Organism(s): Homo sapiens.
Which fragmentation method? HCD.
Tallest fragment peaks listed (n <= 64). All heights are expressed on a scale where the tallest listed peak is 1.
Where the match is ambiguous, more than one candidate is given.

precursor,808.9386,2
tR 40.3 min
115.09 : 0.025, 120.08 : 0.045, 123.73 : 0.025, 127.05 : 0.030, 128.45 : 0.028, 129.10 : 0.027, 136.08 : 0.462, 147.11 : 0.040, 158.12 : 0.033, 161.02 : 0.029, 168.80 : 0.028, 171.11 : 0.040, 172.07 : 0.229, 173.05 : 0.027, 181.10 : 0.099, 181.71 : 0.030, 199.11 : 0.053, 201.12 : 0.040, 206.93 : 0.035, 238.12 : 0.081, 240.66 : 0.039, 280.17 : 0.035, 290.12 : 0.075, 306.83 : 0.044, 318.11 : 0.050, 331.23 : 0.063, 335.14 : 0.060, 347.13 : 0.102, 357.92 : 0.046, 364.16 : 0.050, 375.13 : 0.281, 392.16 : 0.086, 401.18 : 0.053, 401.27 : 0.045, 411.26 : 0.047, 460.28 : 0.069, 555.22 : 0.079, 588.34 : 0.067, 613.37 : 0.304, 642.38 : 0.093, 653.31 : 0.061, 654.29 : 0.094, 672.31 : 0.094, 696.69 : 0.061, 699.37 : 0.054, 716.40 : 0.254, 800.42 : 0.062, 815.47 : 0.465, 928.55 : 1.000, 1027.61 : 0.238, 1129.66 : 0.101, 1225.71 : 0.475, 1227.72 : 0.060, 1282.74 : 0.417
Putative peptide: GNYGPTVLVQQEALK, probability 0.98
PTMs: none | Elemental formula: C72H117N19O23 | Monoisotopic mass: 1615.8570 Da | Backbone bonds with an ion: 11 of 14 | Order not shown by the fragments: G1-N2, P5-T6, A13-L14
Annotation: 129.10: y1-18, 136.08: Y immonium, 147.11: y1, 171.11: int. PT-28, 172.07: b2, 181.10: int. PT-18, 199.11: int. PT, 201.12: int. TV, 318.11: b3-17, 331.23: y3, 335.14: b3, 375.13: b4-17, 392.16: b4, 411.26: int. PTVL, 460.28: y4, 588.34: y5, 613.37: y11(2+), 672.31: b7-17, 699.37: y6-17, 716.40: y6, 800.42: parent-17(2+), 815.47: y7, 928.55: y8, 1027.61: y9, 1225.71: y11, 1282.74: y12